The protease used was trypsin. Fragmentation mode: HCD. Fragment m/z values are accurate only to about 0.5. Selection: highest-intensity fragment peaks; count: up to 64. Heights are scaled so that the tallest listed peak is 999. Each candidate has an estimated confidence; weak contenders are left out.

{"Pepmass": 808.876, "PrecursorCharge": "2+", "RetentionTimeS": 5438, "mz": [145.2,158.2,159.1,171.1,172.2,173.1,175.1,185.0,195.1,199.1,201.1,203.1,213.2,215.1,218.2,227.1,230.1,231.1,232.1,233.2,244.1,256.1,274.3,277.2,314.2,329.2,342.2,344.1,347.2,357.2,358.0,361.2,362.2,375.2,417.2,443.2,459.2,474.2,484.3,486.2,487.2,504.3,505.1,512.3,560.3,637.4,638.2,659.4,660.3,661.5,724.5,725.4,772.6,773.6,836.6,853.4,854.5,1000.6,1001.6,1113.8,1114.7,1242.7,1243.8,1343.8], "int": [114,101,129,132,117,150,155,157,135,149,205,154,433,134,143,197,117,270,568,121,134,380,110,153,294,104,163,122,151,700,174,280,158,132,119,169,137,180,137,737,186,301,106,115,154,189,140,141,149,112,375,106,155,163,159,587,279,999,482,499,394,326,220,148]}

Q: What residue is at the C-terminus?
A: Arginine (R).

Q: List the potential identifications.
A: (+43.01)-TETELFESYIEGR
Estimated confidence: 0.90
Competing matches: -

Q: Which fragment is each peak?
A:
y1	175.1
y2	232.1
y3	361.2
y4	474.2
y5	637.4
y6	724.5
y7	853.4
y8	1000.6
y9	1113.8
y10	1242.7
y11	1343.8
b1	145.2
b2	274.3
b3	375.2
b4	504.3
y1-NH3	158.2
y2-NH3	215.1
b2-H2O	256.1
b3-H2O	357.2
b4-H2O	486.2
a3	347.2
b3-H2O iso1	358.0
b4-H2O iso1	487.2
b4 iso1	505.1
y6 iso1	725.4
y7 iso1	854.5
y8 iso1	1001.6
y9 iso1	1114.7
y10 iso1	1243.8

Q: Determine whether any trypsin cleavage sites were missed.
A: Missed sites: 0.

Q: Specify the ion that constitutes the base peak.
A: The peak at m/z 1000.6 is the ion y8, which here means the last 8 residues (FESYIEGR), charge 1+.

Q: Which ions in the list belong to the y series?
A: y1, y2, y3, y4, y5, y6, y7, y8, y9, y10 and y11.